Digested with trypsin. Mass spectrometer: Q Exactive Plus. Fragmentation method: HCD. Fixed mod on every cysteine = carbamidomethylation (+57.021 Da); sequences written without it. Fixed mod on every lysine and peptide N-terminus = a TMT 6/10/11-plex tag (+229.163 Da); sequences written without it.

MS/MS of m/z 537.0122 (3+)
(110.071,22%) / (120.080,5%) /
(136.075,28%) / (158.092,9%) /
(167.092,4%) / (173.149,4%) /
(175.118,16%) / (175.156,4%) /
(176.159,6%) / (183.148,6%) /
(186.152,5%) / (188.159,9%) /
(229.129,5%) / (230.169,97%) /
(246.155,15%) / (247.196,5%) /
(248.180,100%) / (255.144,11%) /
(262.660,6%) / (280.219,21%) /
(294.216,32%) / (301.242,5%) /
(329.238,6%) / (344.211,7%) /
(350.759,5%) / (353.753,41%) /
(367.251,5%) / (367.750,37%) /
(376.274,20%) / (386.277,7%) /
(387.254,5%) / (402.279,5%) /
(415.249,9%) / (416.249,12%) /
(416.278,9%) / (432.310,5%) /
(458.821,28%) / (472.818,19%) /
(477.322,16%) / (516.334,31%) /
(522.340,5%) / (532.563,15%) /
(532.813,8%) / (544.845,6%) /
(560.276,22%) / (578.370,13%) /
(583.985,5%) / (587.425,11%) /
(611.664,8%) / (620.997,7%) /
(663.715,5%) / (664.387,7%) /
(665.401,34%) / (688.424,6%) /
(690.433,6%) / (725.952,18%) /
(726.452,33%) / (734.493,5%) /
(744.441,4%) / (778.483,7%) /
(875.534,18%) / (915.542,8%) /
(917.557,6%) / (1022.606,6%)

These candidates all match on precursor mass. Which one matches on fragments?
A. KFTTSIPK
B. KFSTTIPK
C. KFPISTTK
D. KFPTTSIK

Candidate C, KFPISTTK. Matched b and y ions by option: 7 for A, 7 for B, 14 for C and 9 for D.

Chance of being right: 99%
Annotation: 120.080 F immonium, 230.169 whole tag, 294.216 b1 2+, 367.750 b2 2+, 376.274 y1, 416.278 b3 2+, 472.818 b4 2+, 477.322 y2, 516.334 b5 2+, 578.370 y3, 587.425 b1, 665.401 y4, 734.493 b2, 778.483 y5, 875.534 y6, 1022.606 y7